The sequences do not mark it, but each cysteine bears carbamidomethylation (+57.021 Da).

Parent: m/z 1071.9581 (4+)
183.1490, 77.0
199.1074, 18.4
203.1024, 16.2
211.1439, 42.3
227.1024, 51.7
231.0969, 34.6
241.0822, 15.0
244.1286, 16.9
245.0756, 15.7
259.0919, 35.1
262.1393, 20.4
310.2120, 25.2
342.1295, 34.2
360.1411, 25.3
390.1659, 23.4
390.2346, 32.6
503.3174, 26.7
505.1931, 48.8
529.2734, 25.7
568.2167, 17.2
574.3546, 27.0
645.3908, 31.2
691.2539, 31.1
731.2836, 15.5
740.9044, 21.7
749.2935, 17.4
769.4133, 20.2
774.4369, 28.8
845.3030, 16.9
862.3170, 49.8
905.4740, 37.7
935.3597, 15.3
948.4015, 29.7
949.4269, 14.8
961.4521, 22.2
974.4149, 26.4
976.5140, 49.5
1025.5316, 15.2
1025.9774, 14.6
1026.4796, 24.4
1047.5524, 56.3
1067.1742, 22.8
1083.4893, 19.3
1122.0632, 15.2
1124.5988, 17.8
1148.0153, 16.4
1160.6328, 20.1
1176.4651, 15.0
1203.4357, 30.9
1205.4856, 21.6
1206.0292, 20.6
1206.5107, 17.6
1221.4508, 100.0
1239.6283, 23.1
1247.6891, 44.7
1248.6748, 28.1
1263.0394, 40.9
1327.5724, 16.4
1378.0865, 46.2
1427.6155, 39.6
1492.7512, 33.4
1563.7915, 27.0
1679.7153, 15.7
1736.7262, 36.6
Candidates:
  EETPEYDADGNPIVTEDDEDEDDQANMSLAAMEAALKDK 99%
Monoisotopic mass: 4283.8006 Da
Bonds covered: 25 of 38
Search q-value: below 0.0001
From protein: RNA polymerase sigma factor RpoD (rpoD, Q5LSL7)
Location: 213-251
Protein's organism: Ruegeria pomeroyi
Neutral mass: 4283.803 Da
Order not shown by the fragments: P4-Y6, D7-A8, D9-N11, P12-I13, D22-Q24, N26-S28, D38-K39
Annotation: b11 (1221.4508) | PI-CO internal (183.1490) | y10 (1047.5524) | PE internal (227.1024) | y9 (976.5140) | PEYD internal (505.1931) | y25^2 (1378.0865) | PI internal (211.1439) | y23^2 (1263.0394) | y26^2 (1427.6155) | y8 (905.4740) | b2 (259.0919) | a2 (231.0969) | b3-H2O (342.1295) | y14 (1492.7512) | y3 (390.2346) | y6 (645.3908) | PEYDAD internal (691.2539) | b11-H2O (1203.4357) | y7 (774.4369) | y5 (574.3546) | y15 (1563.7915) | y4 (503.3174) | b3 (360.1411) | PIV internal (310.2120) | y19^2 isotope (1026.4796) | PEY internal (390.1659) | y18^2 (961.4521) | y2 (262.1393) | y11 (1160.6328) | y20^2 (1083.4893) | TP internal (199.1074) | b6 (749.2935) | b5-H2O (568.2167) | y2-H2O (244.1286) | y24^2 (1327.5724) | y21^2 (1148.0153) | ED internal (245.0756) | b6-H2O (731.2836) | b8 (935.3597) | b2-H2O (241.0822) | y19^2 (1025.9774)
Likely interfering peptide: GERPTLEEIVDKIGPFTSASDGTGDDAGPER/3 at m/z 1072.85, with y5 (529.2734) | y10 (974.4149) | b9 (1025.5316) | b10 (1124.5988) | b11 (1239.6283) | y17 (1679.7153) | y18 (1736.7262)

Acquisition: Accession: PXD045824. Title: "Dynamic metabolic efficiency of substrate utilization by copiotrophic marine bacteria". Species listed for the study: Alteromonas macleodii and Ruegeria pomeroyi DSS-3. Recorded for this sample: strain: DSS-3; material: cells; medium: glucose + acetate. Digest: trypsin. The mass spectrometer was Orbitrap Fusion.